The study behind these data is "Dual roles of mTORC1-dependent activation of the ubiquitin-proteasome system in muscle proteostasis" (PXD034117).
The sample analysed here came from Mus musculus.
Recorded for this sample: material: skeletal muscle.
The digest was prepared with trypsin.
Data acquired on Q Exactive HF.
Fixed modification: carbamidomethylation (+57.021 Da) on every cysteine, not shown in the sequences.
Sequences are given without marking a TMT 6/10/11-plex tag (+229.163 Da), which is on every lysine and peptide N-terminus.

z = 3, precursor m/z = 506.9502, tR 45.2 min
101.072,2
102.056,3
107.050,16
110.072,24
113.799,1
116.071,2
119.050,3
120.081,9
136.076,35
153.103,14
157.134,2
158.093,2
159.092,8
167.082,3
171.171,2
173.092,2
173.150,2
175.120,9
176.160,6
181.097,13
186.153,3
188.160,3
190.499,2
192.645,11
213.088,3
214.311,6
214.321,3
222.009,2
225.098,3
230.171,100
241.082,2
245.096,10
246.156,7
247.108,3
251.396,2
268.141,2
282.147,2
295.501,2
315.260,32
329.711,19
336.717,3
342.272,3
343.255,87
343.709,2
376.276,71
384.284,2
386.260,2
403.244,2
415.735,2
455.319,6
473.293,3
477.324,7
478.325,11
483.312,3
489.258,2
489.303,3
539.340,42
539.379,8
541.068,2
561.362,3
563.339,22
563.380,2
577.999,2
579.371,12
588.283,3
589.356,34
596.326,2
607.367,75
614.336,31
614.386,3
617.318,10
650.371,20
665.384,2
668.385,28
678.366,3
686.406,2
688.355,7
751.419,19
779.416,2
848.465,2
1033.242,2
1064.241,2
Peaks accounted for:
376.276 y1 +K
539.340 y2 +Y
668.385 y3 +E
343.255 b1 +I
607.367 b3 +YT
650.371 y3-H2O
751.419 y4-CH4SO
589.356 b3-H2O
686.406 b4-H2O
315.260 a1
478.325 a2
579.371 a3
245.096 internal PM[Oxidation]
102.056 Imm-E
136.076 Imm-Y
230.171 tag ion
Ranking:
  IYTPM[Oxidation]EYK | probable, 95%
Modifications: oxidation on M5; Formula: C65[13C]8H113N11[15N]2O19S; Theoretical neutral mass: 1517.8205 Da; Mass error: +5.4 ppm; Share of listed intensity explained: 63%; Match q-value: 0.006; Source protein: Isocitrate dehydrogenase [NAD] subunit, mitochondrial (Idh3b, Q91VA7); Location: 114-121; Taxon: Mus musculus; Residues whose order the peaks leave open: Y2-T3, P4-M5